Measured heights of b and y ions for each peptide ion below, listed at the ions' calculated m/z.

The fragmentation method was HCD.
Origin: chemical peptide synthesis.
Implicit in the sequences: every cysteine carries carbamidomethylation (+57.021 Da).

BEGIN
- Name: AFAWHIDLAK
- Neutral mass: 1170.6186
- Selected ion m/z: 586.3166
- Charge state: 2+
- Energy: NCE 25
477.2638 100 <y8²⁺>;
696.4039 67 <y6>;
219.1128 50 <b2>;
953.5203 47 <y8>;
441.7452 43 <y7²⁺>;
550.7980 41 <y9²⁺>;
882.4832 40 <y7>;
147.1128 37 <y1>;
290.1499 37 <b3>;
559.3450 28 <y5>;
331.2340 25 <y3>;
1025.5204 19 <b9>;
841.3992 17 <b7>;
446.2609 14 <y4>;
613.2881 13 <b5>;
218.1499 13 <y2>;
348.7056 11 <y6²⁺>;
476.2292 9 <b4>;
726.3722 7 <b6>
END

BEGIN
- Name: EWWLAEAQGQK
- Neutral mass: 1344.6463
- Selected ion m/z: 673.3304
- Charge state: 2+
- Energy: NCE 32
731.3682 100 <y7>;
844.4523 63 <y8>;
1030.5316 49 <y9>;
316.1292 42 <b2>;
660.3311 34 <y6>;
531.2885 28 <y5>;
332.1928 22 <y3>;
502.2085 13 <b3>;
460.2514 11 <y4>;
147.1128 6 <y1>;
275.1714 3 <y2>;
615.2925 3 <b4>;
686.3297 1 <b5>;
815.3723 1 <b6>;
515.7695 1 <y9²⁺>
END

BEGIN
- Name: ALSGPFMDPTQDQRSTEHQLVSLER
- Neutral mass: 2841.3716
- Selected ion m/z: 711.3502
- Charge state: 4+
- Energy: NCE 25
886.7574 100 <y23³⁺>;
838.7396 54 <y21³⁺>;
857.7467 35 <y22³⁺>;
185.1284 33 <b2>;
675.3434 32 <y17³⁺>;
1012.5114 26 <y17²⁺>;
757.3658 23 <y19³⁺>;
713.6857 23 <y18³⁺>;
806.3887 12 <y20³⁺>;
1070.0249 10 <y18²⁺>;
272.1605 7 <b3>;
528.2814 7 <y13³⁺>;
603.3461 5 <y5>;
329.1819 5 <b4>;
504.2776 5 <y4>;
791.9185 4 <y13²⁺>;
716.4301 4 <y6>;
844.4887 3 <y7>;
175.1190 3 <y1>;
491.2774 3 <y8²⁺>;
747.3516 2 <b20³⁺>;
849.4319 2 <y14²⁺>;
609.3099 2 <y15³⁺>
END

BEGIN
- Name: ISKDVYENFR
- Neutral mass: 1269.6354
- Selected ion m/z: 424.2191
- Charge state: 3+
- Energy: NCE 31
942.4316 100 <y7>;
565.2729 85 <y4>;
436.2303 69 <y3>;
728.3362 67 <y5>;
827.4046 38 <y6>;
579.2829 29 <y9²⁺>;
175.1190 27 <y1>;
322.1874 21 <y2>;
535.7669 15 <y8²⁺>;
543.3137 14 <b5>;
444.2453 10 <b4>;
201.1234 7 <b2>;
706.3770 6 <b6>;
418.2134 1 <b7²⁺>
END